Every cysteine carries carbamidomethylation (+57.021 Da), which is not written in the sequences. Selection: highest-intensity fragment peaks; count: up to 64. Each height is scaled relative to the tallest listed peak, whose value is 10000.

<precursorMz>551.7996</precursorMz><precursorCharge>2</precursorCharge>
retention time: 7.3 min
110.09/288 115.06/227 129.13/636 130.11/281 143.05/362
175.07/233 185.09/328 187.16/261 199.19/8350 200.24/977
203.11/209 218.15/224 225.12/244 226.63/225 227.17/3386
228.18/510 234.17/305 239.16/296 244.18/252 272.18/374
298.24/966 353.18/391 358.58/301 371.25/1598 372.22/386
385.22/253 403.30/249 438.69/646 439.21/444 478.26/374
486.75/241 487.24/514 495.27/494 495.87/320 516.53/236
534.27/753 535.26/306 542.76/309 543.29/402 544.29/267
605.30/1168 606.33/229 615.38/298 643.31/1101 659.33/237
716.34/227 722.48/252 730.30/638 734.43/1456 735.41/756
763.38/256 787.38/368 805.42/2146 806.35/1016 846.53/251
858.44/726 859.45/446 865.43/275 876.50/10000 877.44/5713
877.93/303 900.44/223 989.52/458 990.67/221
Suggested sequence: LIAAEAYHSK - 99%
Elemental formula: C50H79N13O15 | Monoisotopic mass: 1101.5819 Da | Share of listed intensity explained: 77% | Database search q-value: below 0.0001 | Protein's organism: Nitrosopumilus maritimus
What each peak is:
110.09/288 [immonium H] 115.06/227 [unassigned] 129.13/636 [y1-H2O] 130.11/281 [unassigned] 143.05/362 [unassigned]
175.07/233 [unassigned] 185.09/328 [unassigned] 187.16/261 [unassigned] 199.19/8350 [a2] 200.24/977 [unassigned]
203.11/209 [unassigned] 218.15/224 [unassigned] 225.12/244 [unassigned] 226.63/225 [unassigned] 227.17/3386 [b2]
228.18/510 [unassigned] 234.17/305 [y2] 239.16/296 [unassigned] 244.18/252 [unassigned] 272.18/374 [unassigned]
298.24/966 [b3] 353.18/391 [y3-H2O] 358.58/301 [unassigned] 371.25/1598 [y3] 372.22/386 [y3 13C]
385.22/253 [unassigned] 403.30/249 [unassigned] 438.69/646 [y8^2] 439.21/444 [unassigned] 478.26/374 [unassigned]
486.75/241 [unassigned] 487.24/514 [unassigned] 495.27/494 [y9^2] 495.87/320 [unassigned] 516.53/236 [unassigned]
534.27/753 [y4] 535.26/306 [y4 13C] 542.76/309 [unassigned] 543.29/402 [unassigned] 544.29/267 [unassigned]
605.30/1168 [y5] 606.33/229 [y5 13C] 615.38/298 [unassigned] 643.31/1101 [unassigned] 659.33/237 [unassigned]
716.34/227 [y6-H2O] 722.48/252 [unassigned] 730.30/638 [unassigned] 734.43/1456 [y6] 735.41/756 [y6 13C]
763.38/256 [unassigned] 787.38/368 [y7-H2O] 805.42/2146 [y7] 806.35/1016 [y7 13C] 846.53/251 [unassigned]
858.44/726 [y8-H2O] 859.45/446 [unassigned] 865.43/275 [unassigned] 876.50/10000 [y8] 877.44/5713 [y8 13C]
877.93/303 [unassigned] 900.44/223 [unassigned] 989.52/458 [y9] 990.67/221 [y9 13C]

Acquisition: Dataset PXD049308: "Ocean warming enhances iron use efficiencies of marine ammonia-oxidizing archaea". Organism of origin: Nitrosopumilus maritimus SCM1. The sample: strain: SCM1; material: whole cells; medium: trace metal clean medium with 1 mM ammonia. The digest was prepared with trypsin. For these measurements the instrument was Orbitrap Fusion. Fragment masses are of low resolution, good to about 0.5 m/z.